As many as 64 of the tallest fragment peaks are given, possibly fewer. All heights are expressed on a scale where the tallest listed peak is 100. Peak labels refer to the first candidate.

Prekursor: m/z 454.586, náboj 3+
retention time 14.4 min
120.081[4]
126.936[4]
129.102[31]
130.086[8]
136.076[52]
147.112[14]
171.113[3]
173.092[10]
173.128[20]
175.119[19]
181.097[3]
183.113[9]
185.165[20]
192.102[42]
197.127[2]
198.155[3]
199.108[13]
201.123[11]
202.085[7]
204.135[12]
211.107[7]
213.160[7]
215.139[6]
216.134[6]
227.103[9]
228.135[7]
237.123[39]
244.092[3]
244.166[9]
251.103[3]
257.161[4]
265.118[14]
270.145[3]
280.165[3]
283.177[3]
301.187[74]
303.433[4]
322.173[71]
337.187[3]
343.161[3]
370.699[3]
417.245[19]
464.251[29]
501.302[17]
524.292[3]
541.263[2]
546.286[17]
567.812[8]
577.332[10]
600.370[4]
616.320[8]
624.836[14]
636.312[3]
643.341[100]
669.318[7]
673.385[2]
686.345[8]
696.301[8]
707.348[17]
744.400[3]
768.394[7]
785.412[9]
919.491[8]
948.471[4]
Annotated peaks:
* 147.112 = y1
* 204.135 = y2
* 301.187 = y3
* 464.251 = y4
* 577.332 = y5
* 919.491 = y8
* 524.292 = y9^2
* 567.812 = y10^2
* 624.836 = y11^2
* 228.135 = b2
* 686.345 = b6
* 785.412 = b7
* 129.102 = y1-H2O
* 130.086 = y1-NH3
* 283.177 = y3-H2O
* 616.320 = y11-NH3^2
* 211.107 = b2-NH3
* 541.263 = b5-NH3
* 669.318 = b6-NH3
* 768.394 = b7-NH3
* 343.161 = internal DQV
* 136.076 = imm(Y)
Best candidate: LNSKDQVIYPGK
Assignment confidence: 99%
Molecular formula: C61H100N16O19
Explained intensity: 37%
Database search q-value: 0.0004
Protein: Alanine--glyoxylate aminotransferase (phnW, A0A2B4SV60)
Observed mass: 1360.736 Da
Residues the ladder does not order: D5-Q6

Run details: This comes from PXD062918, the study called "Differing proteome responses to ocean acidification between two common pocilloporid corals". The material is from Stylophora pistillata. Experimental condition: material: whole body tissue; treatment: seawater pCO2 ~940 ppm; time: 62 days; medium: seawater at 28 C; method: Q Exactive HF, label-free. Protease used: trypsin. MS/MS fragmentation: HCD.